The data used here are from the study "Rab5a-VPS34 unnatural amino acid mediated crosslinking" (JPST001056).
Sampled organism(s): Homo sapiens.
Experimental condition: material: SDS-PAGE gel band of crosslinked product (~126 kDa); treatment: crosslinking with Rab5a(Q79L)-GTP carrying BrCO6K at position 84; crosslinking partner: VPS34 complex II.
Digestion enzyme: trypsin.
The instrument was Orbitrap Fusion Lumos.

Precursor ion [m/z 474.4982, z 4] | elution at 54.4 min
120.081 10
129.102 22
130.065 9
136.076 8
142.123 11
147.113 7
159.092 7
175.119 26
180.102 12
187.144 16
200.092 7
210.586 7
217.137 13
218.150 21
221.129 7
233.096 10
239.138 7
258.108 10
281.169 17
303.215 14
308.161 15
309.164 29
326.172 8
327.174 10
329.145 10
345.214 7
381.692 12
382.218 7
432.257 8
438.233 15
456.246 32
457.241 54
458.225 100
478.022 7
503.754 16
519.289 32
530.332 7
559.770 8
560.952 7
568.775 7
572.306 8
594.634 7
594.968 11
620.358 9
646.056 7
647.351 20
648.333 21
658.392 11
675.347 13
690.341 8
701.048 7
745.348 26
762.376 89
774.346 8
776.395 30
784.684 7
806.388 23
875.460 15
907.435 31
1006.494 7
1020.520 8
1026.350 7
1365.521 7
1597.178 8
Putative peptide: LTFREIEMINESEKR
Match confidence: 0.98
Modifications: none
Precursor error: +1.0 ppm
Bonds covered: 11 of 14
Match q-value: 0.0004
Source protein: Phosphatidylinositol 3-kinase catalytic subunit type 3 (PIK3C3, Q8NEB9)
Organism: Homo sapiens
Fragment matches:
120.081 10 immonium F
129.102 22 none
130.065 9 none
136.076 8 none
142.123 11 none
147.113 7 none
159.092 7 none
175.119 26 y1
180.102 12 none
187.144 16 a2
200.092 7 none
210.586 7 none
217.137 13 none
218.150 21 none
221.129 7 none
233.096 10 none
239.138 7 none
258.108 10 none
281.169 17 none
303.215 14 y2
308.161 15 none
309.164 29 none
326.172 8 none
327.174 10 none
329.145 10 none
345.214 7 none
381.692 12 y6^2
382.218 7 none
432.257 8 y3
438.233 15 y7^2
456.246 32 none
457.241 54 none
458.225 100 none
478.022 7 none
503.754 16 y8^2
519.289 32 y4
530.332 7 none
559.770 8 none
560.952 7 y13^3
568.775 7 none
572.306 8 none
594.634 7 y14^3
594.968 11 y14^3 isotope
620.358 9 none
646.056 7 none
647.351 20 b5
648.333 21 y5
658.392 11 none
675.347 13 none
690.341 8 none
701.048 7 none
745.348 26 y6-NH3
762.376 89 y6
774.346 8 none
776.395 30 none
784.684 7 none
806.388 23 none
875.460 15 y7
907.435 31 none
1006.494 7 y8
1020.520 8 b8
1026.350 7 none
1365.521 7 none
1597.178 8 none